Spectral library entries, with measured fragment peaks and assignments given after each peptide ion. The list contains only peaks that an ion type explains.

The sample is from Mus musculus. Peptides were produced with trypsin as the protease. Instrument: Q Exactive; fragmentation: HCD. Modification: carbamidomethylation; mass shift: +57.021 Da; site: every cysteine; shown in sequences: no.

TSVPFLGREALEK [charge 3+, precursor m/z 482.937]
102.056 12 Imm-E
120.081 17 Imm-F
129.103 71 y1-H2O
130.087 74 y1-NH3
147.113 116 y1
161.092 156 a2
169.134 13 internal VP-CO
171.077 101 b2-H2O
189.087 169 b2
197.129 14 internal VP
217.134 127 internal PF-CO
245.129 85 internal PF
258.145 53 y2-H2O
270.145 131 b3-H2O
276.156 40 y2
358.213 16 internal PFL
387.221 98 y10 3+
389.240 12 y3
458.267 36 y8 2+
460.278 15 y4
531.802 98 y9 2+
571.324 38 y10-H2O 2+
571.818 36 y10-NH3 2+
580.328 999 y10 2+
629.862 150 y11 2+
673.378 44 y12 2+
700.381 12 internal PFLGRE
802.442 59 y7
897.516 12 y8-H2O
898.507 11 y8-NH3
915.528 106 y8
1062.597 72 y9
1159.654 22 y10
Assignment confidence: almost certain, 99%

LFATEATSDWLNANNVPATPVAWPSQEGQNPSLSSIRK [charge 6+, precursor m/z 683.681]
300.131 71 internal NAN
332.197 82 b3
442.195 61 internal PSQE
444.270 152 y8 2+
454.247 142 internal PVAW
466.269 65 internal PATPV
503.332 64 y4
537.303 168 internal PATPVA
543.288 288 y15 3+
544.282 116 b5-H2O
562.291 67 b5
590.363 178 y5
593.834 136 y11 2+
615.317 77 b6-H2O
633.327 109 b6
658.357 134 y12 2+
694.369 96 y19 3+
703.449 99 y6
713.871 99 y13-NH3 2+
716.363 85 b7-H2O
722.382 245 y13 2+
734.372 52 b7
765.899 155 y14 2+
784.079 106 y22 3+
790.484 79 y7
805.419 131 y15-H2O 2+
805.919 200 y15-NH3 2+
814.425 999 y15 2+
887.534 436 y8
898.960 52 y16-NH3 2+
907.469 209 y16 2+
918.419 71 b9-H2O
936.433 175 b9
942.985 163 y17 2+
1001.578 115 y9
1032.535 67 y19-NH3 2+
1041.047 370 y19 2+
1104.498 72 b10-H2O
1122.516 104 b10
1186.662 84 y11
1315.701 62 y12
1627.850 120 y15
Assignment confidence: almost certain, 99%